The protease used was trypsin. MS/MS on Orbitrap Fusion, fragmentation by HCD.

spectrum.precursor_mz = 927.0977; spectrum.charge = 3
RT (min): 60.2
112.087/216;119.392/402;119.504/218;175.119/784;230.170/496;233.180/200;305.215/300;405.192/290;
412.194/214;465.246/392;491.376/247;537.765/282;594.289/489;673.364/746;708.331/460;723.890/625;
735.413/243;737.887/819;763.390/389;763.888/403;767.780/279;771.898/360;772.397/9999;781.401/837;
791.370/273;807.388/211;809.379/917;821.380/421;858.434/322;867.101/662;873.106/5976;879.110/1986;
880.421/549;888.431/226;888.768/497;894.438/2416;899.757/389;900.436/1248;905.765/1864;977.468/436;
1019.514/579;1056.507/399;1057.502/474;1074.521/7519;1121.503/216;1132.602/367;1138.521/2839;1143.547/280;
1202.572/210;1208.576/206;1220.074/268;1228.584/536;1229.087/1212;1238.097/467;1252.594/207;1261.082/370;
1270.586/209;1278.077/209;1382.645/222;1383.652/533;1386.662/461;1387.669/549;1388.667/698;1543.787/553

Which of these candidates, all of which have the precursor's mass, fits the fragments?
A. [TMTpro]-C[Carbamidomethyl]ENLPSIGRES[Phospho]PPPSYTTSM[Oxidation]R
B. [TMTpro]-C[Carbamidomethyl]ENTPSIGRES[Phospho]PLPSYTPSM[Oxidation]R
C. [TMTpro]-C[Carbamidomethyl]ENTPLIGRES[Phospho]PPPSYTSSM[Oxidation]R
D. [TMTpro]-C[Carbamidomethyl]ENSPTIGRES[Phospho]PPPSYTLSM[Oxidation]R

C, i.e. [TMTpro]-C[Carbamidomethyl]ENTPLIGRES[Phospho]PPPSYTSSM[Oxidation]R. How many b and y ions match? 4 for A, 5 for B, 11 for C and 4 for D.

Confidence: almost certain, 99%
Peak identities: Imm-R-NH3 at 112.087 | y1 at 175.119 | intact tag at 305.215 | b1 at 465.246 | b2 at 594.289 | b9(2+) at 673.364 | b3 at 708.331 | b10(2+) at 737.887 | b11-H3PO4(2+) at 772.397 | b4-H2O at 791.370 | b4 at 809.379 | b11(2+) at 821.380 | y8-CH4SO at 880.421 | precursor-H3PO4(3+) at 894.438 | precursor-CH4SO(3+) at 905.765 | y9-CH4SO at 977.468 | b6 at 1019.514 | y10-CH4SO at 1074.521 | y10-NH3 at 1121.503 | b7 at 1132.602 | y10 at 1138.521 | b11-H3PO4 at 1543.787